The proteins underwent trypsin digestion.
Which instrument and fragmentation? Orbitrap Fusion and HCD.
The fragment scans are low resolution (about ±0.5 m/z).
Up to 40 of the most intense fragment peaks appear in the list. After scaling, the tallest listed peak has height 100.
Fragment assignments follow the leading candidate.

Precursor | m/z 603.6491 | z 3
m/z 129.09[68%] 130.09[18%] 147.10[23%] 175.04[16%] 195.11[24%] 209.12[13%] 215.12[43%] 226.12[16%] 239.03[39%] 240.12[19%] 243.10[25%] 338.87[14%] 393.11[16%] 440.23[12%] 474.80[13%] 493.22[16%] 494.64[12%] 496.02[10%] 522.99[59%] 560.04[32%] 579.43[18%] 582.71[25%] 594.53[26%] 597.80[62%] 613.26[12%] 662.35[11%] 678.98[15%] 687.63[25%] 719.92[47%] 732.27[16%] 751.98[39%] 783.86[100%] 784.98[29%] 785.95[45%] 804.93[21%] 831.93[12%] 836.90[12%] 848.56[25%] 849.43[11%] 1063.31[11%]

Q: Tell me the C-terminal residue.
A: K = lysine.

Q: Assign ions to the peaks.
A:
* 147.10 = y1
* 493.22 = y4
* 594.53 = y5
* 440.23 = y7 2+
* 613.26 = y10 2+
* 662.35 = y11 2+
* 719.92 = y12 2+
* 783.86 = y13 2+
* 522.99 = y13 3+
* 848.56 = y14 2+
* 243.10 = b2
* 831.93 = b14 2+
* 129.09 = y1-H2O
* 393.11 = b7-H2O 2+
* 215.12 = a2
* 732.27 = b6 or b12 2+
* 597.80 = parent-H2O 3+

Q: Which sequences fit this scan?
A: LEKDVM(+15.99)AQRQTFAQK
Estimated confidence: 0.99
Competing matches: n/a

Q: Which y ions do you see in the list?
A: y1, y4, y5, y7, y10, y11, y12, y13 and y14.

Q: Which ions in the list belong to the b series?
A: b2 and b14.

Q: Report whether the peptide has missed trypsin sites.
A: Yes, 2: after K3 and R9.